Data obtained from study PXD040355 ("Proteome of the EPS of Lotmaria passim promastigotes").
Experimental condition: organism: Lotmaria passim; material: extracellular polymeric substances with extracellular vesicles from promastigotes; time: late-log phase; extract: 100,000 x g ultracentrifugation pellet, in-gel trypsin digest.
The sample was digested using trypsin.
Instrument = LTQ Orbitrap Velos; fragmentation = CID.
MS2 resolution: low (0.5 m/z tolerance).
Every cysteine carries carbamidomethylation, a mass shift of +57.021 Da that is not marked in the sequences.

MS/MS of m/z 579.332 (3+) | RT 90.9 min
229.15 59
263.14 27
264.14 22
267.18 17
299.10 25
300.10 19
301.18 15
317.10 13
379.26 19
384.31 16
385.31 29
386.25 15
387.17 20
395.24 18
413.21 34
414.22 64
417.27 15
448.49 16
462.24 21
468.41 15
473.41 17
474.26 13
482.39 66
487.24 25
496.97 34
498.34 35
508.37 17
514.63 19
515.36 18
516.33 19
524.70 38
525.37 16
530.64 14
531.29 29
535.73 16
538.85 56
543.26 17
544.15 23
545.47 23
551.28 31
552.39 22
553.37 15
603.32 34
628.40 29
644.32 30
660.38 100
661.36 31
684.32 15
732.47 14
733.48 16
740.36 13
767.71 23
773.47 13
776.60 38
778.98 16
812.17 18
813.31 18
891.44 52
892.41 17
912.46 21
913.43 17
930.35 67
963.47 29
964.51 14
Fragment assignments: y3+ +LVR 387.17, y4+ +E 516.33, y5+ +S 603.32, y6+ +G 660.38, y7+ +L 773.47, y14++ 776.60, y15++ +A 812.17, b7+ 733.48, b9+ +TE 963.47, b9++ 482.39, b10++ +L 538.85, y6+ 13C 661.36, b9+ 13C 964.51
Sequences that fit:
1. IAGLHQITELGSELVR | 0.99
Formula: C76H130N22O24
Theoretical neutral mass: 1734.9628 Da
Bond coverage: 8 of 15
Measured neutral mass: 1734.974 Da